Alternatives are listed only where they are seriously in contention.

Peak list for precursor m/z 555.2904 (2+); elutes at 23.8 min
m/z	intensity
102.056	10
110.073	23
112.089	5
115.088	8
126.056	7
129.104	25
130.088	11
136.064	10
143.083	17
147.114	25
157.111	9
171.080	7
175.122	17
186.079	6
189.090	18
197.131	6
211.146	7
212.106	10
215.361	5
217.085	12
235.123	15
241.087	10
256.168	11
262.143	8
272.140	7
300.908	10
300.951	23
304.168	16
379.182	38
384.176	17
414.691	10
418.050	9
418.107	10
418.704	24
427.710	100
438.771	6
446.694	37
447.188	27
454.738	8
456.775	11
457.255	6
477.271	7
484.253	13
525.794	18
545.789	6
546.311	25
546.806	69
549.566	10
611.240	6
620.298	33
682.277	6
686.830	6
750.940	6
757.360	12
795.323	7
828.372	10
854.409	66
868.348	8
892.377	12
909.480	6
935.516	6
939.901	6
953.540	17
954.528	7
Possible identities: {"AALPHGEATDK": 0.99}
PTMs: none
Chemical formula: C47H76N14O17
Theoretical neutral mass: 1108.5513 Da
Explained intensity: 42%
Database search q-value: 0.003
Measured neutral mass: 1108.566 Da
Matched peaks:
102.056	10	imm. E
110.073	23	imm. H
112.089	5	?
115.088	8	a2
126.056	7	?
129.104	25	y1-H2O
130.088	11	y1-NH3
136.064	10	?
143.083	17	b2
147.114	25	y1
157.111	9	?
171.080	7	?
175.122	17	?
186.079	6	?
189.090	18	?
197.131	6	?
211.146	7	?
212.106	10	?
215.361	5	?
217.085	12	?
235.123	15	?
241.087	10	?
256.168	11	b3
262.143	8	y2
272.140	7	?
300.908	10	?
300.951	23	?
304.168	16	?
379.182	38	y7++
384.176	17	?
414.691	10	?
418.050	9	?
418.107	10	?
418.704	24	y8-H2O++
427.710	100	y8++
438.771	6	?
446.694	37	?
447.188	27	?
454.738	8	?
456.775	11	?
457.255	6	?
477.271	7	?
484.253	13	y9++
525.794	18	?
545.789	6	?
546.311	25	?
546.806	69	?
549.566	10	?
611.240	6	?
620.298	33	y6
682.277	6	?
686.830	6	?
750.940	6	?
757.360	12	y7
795.323	7	?
828.372	10	?
854.409	66	y8
868.348	8	?
892.377	12	?
909.480	6	?
935.516	6	?
939.901	6	?
953.540	17	?
954.528	7	?

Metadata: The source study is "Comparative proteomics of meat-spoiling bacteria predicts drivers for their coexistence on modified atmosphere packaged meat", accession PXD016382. Sample conditions: material: bacterial cells; medium: meat simulation medium; time: exponential growth phase. The protein sample was treated with trypsin for digestion. For these measurements the instrument was Q Exactive HF-X and fragmentation was done by HCD.